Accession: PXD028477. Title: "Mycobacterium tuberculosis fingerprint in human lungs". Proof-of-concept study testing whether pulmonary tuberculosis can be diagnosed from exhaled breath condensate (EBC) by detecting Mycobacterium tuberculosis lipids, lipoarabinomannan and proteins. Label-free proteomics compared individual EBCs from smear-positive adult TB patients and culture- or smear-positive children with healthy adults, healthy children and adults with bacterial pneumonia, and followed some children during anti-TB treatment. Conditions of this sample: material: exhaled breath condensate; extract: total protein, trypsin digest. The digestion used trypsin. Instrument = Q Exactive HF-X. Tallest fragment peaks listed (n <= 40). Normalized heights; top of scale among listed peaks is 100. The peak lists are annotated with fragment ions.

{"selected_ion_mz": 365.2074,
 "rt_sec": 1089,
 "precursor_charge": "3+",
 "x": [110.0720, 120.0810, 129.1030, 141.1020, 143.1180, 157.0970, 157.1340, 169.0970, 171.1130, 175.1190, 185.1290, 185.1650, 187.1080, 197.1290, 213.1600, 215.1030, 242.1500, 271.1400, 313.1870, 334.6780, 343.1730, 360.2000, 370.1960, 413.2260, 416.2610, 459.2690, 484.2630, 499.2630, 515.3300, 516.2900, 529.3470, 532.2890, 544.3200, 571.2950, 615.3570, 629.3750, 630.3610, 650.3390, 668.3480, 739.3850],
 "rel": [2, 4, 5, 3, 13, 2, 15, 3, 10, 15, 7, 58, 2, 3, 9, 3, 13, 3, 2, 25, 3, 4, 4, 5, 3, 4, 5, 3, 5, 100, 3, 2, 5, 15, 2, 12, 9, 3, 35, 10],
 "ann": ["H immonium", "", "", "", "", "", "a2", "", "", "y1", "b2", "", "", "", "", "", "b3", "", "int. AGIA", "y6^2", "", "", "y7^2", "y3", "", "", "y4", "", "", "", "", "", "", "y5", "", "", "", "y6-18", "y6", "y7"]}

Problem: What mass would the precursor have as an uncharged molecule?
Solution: M = (m/z − 1.00728) × 3 = 1092.600 Da.

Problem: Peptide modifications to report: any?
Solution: The answer is no.

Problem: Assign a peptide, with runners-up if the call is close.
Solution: IAGIAPSATHR
Certainty: secure
Alternative assignments: n/a